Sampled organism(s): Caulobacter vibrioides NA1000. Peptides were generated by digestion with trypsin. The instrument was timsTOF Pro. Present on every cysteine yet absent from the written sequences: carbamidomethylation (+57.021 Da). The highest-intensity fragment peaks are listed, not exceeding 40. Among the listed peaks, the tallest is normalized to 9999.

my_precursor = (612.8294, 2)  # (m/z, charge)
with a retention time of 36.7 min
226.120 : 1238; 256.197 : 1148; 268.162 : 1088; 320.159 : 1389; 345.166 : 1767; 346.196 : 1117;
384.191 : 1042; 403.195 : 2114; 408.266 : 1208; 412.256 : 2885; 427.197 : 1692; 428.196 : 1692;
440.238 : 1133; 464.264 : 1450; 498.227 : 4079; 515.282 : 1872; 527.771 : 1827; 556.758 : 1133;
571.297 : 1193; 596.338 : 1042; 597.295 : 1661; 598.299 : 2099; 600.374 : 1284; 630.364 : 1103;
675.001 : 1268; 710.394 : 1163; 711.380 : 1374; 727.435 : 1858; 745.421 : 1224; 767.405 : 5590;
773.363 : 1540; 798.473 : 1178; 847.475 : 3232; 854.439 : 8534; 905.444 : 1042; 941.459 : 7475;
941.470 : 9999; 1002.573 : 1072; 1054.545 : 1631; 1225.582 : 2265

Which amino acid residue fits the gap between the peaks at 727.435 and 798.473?
Gap: 71.038 | Match: alanine (A) | Residue mass: 71.037

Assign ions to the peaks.
256.197 [a3], 427.197 [y4], 498.227 [y5], 515.282 [b6], 527.771 [y11++], 597.295 [y6], 710.394 [y7], 727.435 [b8], 767.405 [y8], 798.473 [b9], 854.439 [y9], 941.470 [y10], 1054.545 [y11]

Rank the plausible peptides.
GLISSGLVAGVHD
Match confidence: almost certain, 99%

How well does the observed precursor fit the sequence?
A theoretical m/z of 612.8328 puts the error at -5.5 ppm.

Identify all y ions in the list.
y4, y5, y6, y7, y8, y9, y10 and y11.

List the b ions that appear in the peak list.
b6, b8 and b9.